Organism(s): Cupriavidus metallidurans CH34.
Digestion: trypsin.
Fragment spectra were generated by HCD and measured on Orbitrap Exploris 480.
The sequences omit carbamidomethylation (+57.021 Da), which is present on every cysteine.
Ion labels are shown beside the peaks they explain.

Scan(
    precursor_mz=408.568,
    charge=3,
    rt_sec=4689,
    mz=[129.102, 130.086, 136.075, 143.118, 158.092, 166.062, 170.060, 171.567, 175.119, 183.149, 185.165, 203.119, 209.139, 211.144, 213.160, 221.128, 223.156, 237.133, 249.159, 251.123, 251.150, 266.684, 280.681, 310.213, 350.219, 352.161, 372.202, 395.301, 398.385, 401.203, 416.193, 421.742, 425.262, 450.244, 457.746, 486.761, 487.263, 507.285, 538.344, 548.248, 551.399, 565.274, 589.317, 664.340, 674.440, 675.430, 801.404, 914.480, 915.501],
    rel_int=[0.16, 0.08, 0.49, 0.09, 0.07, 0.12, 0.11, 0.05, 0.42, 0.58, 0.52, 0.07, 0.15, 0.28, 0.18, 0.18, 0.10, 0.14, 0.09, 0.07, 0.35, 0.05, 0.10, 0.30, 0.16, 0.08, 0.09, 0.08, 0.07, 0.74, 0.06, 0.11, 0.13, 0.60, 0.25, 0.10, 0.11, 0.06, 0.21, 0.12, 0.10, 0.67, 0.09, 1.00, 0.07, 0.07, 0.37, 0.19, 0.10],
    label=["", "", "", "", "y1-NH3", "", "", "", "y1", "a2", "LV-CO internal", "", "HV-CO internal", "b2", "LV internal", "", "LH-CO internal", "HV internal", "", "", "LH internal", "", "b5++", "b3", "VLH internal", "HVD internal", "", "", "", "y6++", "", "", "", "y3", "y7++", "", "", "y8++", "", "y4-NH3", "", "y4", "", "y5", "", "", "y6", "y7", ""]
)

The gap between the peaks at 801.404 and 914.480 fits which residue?
The gap equals 113.076 and corresponds to leucine or isoleucine (L/I), which has a residue mass of 113.084.

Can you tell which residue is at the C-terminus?
R = arginine.

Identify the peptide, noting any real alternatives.
#1 PLVLHVDFQR (prob. 99%)

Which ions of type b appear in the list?
b2, b3 and b5.

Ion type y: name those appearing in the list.
y1, y3, y4, y5, y6, y7 and y8.

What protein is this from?
Large ribosomal subunit protein bL25 (rplY, Q1LRQ2), residues 83 to 92.

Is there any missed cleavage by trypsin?
The peptide contains none.